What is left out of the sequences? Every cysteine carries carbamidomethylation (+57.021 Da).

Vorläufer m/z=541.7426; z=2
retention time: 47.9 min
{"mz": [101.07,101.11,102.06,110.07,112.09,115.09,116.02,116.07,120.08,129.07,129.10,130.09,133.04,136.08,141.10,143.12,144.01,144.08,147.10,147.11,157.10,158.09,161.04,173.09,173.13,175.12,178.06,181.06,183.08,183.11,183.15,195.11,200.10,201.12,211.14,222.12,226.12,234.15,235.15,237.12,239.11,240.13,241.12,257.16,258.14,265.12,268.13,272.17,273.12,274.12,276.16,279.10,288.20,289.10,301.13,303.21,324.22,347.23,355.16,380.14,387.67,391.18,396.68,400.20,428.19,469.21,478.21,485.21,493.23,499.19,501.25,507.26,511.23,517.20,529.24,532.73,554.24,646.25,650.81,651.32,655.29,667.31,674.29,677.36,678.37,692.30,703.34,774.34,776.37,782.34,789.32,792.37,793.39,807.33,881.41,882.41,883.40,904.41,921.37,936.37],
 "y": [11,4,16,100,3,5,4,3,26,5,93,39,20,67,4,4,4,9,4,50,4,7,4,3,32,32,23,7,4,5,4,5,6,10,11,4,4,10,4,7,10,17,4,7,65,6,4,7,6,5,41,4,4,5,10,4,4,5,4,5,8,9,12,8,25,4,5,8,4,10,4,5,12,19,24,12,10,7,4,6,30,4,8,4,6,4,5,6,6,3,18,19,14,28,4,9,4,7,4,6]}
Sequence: (fo)-VYHTYDEK
Confidence: fairly confident
PTMs: formylation on the N-terminus
Chemical formula: C49H67N11O17
Calculated monoisotopic mass: 1081.4716 Da
Mass error: -0.9 ppm
Explained intensity: 61%
Cleavages seen: 7 of 7
Neutral mass: 1081.471 Da
What each peak is:
y1 +K 147.11
y2 +E 276.16
y3 +D 391.18
y4 +Y 554.24
y5 +T 655.29
y6²⁺ +H 396.68
y7²⁺ +Y 478.21
b3 +(fo)-VYH 428.19
b4 +T 529.24
b5 +Y 692.30
b6 +D 807.33
b7 +E 936.37
y1-H2O 129.10
y1-NH3 130.09
y2-H2O 258.14
y6-H2O 774.34
y6-H2O²⁺ 387.67
y7-H2O²⁺ 469.21
b2-H2O 273.12
b4-H2O 511.23
b5-H2O 674.29
b6-H2O 789.32
a3 400.20
precursor-H2O²⁺ 532.73
internal-TY-CO 237.12
internal-HT 239.11
internal-TY 265.12
internal-YD 279.10
internal-YH 301.13
internal-TYD 380.14
internal-HTYD 517.20
immonium K 101.11
immonium E 102.06
immonium H 110.07
immonium Y 136.08

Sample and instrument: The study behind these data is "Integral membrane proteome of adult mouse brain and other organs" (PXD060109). The sample is from Mus musculus. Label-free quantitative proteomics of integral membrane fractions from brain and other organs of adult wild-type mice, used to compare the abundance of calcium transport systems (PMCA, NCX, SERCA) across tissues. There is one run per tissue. The digest was prepared with trypsin.